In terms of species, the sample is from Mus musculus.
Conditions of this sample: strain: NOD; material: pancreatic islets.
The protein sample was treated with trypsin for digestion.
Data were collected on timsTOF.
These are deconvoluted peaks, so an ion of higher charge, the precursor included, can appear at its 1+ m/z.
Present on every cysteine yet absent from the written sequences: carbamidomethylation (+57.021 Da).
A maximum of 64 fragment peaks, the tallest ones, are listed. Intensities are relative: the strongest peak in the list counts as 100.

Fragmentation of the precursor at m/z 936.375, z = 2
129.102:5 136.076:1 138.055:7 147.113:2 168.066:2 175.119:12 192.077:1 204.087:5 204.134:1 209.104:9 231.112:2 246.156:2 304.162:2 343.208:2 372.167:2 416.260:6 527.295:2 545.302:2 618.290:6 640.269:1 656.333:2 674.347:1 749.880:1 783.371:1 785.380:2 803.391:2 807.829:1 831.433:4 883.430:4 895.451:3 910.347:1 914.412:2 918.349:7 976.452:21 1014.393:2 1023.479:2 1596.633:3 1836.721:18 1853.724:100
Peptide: QEEKEEEEEEEAVAR + a calcium ion in place of two protons (+37.947 Da) (site open) (confidence 0.40)
Precursor neutral mass: 1870.735 Da
Peak identities: y1 175.119, y2 246.156, y4 416.260, y5-H2O 527.295, y5 545.302, y6-H2O 656.333, y6 674.347, y7-H2O 785.380, y7 803.391, y13(2+) 807.829, y8-H2O 914.412, y13-H2O 1596.633